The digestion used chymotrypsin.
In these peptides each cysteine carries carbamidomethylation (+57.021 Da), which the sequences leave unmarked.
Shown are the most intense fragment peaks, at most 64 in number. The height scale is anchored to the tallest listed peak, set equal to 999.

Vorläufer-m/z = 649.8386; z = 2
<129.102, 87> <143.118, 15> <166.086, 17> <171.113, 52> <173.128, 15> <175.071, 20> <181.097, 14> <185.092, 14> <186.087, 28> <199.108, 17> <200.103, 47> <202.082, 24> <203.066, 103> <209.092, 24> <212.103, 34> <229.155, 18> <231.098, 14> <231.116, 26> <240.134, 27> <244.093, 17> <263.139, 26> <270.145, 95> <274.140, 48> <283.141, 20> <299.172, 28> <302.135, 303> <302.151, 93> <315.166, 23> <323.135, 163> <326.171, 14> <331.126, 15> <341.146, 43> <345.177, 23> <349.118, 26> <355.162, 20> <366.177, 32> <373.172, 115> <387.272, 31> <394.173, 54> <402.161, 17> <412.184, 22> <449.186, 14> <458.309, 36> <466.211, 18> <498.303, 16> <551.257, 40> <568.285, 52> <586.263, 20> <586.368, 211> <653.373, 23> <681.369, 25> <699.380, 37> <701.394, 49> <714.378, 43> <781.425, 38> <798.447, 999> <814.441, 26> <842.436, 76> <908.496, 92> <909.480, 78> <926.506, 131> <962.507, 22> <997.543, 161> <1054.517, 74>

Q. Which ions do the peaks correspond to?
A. internal VA-CO 143.118, internal VA 171.113, a2 175.071, internal AQ 200.103, b2 203.066, internal DQ 244.093, a3 274.140, internal VAQ 299.172, b3 302.135, internal QPD 341.146, a4 345.177, b4-H2O 355.162, b4 373.172, y3 387.272, internal AQPD 412.184, y4 458.309, internal PDQAR 568.285, y5 586.368, internal PDQARI 681.369, y6 701.394, y7-NH3 781.425, y7 798.447, y8-H2O 908.496, y8-NH3 909.480, y8 926.506, y9 997.543

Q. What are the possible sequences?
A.
1. SDVAQPDQARIV | firm, 99%

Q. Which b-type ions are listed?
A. b2, b3 and b4.